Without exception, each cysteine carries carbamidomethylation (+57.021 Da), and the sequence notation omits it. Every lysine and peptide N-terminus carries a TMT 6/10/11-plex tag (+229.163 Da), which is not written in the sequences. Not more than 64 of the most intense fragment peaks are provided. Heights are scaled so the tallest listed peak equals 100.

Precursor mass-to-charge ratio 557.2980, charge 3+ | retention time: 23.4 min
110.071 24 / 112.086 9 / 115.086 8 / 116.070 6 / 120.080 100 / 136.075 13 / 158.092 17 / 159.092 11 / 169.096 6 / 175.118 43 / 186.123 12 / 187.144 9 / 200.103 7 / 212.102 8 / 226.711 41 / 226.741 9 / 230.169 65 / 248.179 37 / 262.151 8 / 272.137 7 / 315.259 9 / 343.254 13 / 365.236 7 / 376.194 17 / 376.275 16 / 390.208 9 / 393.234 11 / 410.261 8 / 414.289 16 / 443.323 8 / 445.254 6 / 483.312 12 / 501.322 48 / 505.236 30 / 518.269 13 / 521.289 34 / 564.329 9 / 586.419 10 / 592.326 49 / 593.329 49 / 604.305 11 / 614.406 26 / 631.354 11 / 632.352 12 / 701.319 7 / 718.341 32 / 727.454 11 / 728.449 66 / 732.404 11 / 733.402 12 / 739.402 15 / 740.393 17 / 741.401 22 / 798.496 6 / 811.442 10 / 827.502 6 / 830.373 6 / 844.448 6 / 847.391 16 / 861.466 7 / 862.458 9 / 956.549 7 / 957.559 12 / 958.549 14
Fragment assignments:
m/z 112.086: immonium R-NH3
m/z 120.080: immonium F
m/z 136.075: immonium Y
m/z 158.092: y1-NH3
m/z 175.118: y1
m/z 230.169: intact tag
m/z 262.151: y2
m/z 365.236: a1
m/z 390.208: y3
m/z 393.234: b1
m/z 518.269: y4
m/z 521.289: b2
m/z 564.329: a3
m/z 592.326: b3
m/z 631.354: y5
m/z 732.404: y6
m/z 739.402: b4
Shortlist:
  YQAFAQTLQQSR [confident, 99%]
Calculated mass: 1668.8787 Da
Explained intensity: 36%
Bonds covered: 10 of 11
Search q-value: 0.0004
Precursor neutral mass: 1668.872 Da
Order not shown by the fragments: A5-Q6

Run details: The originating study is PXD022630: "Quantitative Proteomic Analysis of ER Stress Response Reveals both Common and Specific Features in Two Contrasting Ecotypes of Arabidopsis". The sample was sourced from Arabidopsis thaliana. Sample details: material: whole seedlings. The digest was prepared with trypsin. The instrument in this experiment was Q Exactive; ions were fragmented by HCD.